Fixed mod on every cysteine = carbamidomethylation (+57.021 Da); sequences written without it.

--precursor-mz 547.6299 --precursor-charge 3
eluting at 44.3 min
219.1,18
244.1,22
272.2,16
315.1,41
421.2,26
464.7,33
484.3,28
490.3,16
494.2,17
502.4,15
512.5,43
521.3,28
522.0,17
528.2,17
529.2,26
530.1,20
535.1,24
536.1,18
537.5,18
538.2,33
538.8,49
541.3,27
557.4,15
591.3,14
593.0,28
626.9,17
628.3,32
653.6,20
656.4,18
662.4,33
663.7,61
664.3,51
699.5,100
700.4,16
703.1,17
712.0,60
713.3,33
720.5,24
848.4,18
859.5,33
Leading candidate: FAVAAPAAAASGGAAAAAPK
P(correct): 99%
Chemical formula: C73H117N21O22
Monoisotopic mass: 1639.8682 Da
Mass error: -0.2 ppm
Explained intensity: 51%
Bonds covered: 12 of 19
Observed mass: 1639.868 Da
Stretches of unproven order: F1-A2, P6-A10, P19-K20
Peak labels:
219.1,18 b2+
244.1,22 y2+
272.2,16 unknown
315.1,41 y3+
421.2,26 b10++
464.7,33 b11++
484.3,28 b12-H2O++
490.3,16 unknown
494.2,17 unknown
502.4,15 unknown
512.5,43 unknown
521.3,28 unknown
522.0,17 b13++
528.2,17 y6+
529.2,26 unknown
530.1,20 unknown
535.1,24 unknown
536.1,18 unknown
537.5,18 unknown
538.2,33 unknown
538.8,49 unknown
541.3,27 unknown
557.4,15 b14++ or b6+
591.3,14 y15++
593.0,28 b15++
626.9,17 y16++
628.3,32 b7+ or b16++
653.6,20 unknown
656.4,18 y8+
662.4,33 y17++
663.7,61 b17++
664.3,51 unknown
699.5,100 b18++ or b8+
700.4,16 unknown
703.1,17 unknown
712.0,60 y18++
713.3,33 unknown
720.5,24 unknown
848.4,18 unknown
859.5,33 unknown

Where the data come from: Proteins were cut into peptides with trypsin. Fragmentation used: CID. Fragment masses are of low resolution, good to about 0.5 m/z.